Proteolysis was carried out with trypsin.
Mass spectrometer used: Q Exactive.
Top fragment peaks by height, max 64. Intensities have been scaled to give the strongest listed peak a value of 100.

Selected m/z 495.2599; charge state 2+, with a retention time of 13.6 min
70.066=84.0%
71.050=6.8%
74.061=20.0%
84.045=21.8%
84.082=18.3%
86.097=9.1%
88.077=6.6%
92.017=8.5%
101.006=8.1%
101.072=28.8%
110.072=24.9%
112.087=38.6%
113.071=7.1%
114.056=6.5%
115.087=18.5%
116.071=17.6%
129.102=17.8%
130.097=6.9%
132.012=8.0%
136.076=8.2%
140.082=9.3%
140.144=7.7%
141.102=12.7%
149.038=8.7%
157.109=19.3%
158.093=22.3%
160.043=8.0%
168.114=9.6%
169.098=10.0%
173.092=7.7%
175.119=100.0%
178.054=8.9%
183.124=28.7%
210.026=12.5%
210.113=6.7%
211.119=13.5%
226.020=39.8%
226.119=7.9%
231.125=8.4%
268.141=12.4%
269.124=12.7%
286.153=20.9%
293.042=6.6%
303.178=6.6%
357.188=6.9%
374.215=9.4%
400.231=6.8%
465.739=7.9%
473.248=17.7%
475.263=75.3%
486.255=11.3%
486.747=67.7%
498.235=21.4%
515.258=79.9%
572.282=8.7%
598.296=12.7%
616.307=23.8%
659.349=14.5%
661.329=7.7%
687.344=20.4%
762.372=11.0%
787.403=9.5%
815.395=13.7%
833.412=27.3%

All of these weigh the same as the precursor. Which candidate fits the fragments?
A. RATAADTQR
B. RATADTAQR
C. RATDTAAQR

B, RATADTAQR. Matched b and y ion counts: 8 for A, 12 for B and 9 for C.

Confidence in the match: 0.99
Peak assignments: 175.119 y(1) | 303.178 y(2) | 374.215 y(3) | 475.263 y(4) | 661.329 y(6) | 762.372 y(7) | 833.412 y(8) | 400.231 b(4) | 515.258 b(5) | 616.307 b(6) | 687.344 b(7) | 815.395 b(8) | 157.109 y(1)-H2O | 158.093 y(1)-NH3 | 286.153 y(2)-NH3 | 357.188 y(3)-NH3 | 572.282 y(5)-H2O | 211.119 b(2)-NH3 | 498.235 b(5)-NH3 | 598.296 b(6)-H2O | 659.349 a(7) | 787.403 a(8) | 486.255 precursor-H2O++ | 486.747 precursor-NH3++ | 173.092 AT internal | 74.061 Imm-T | 84.045 Imm-Q-NH3 | 101.072 Imm-Q | 112.087 Imm-R-NH3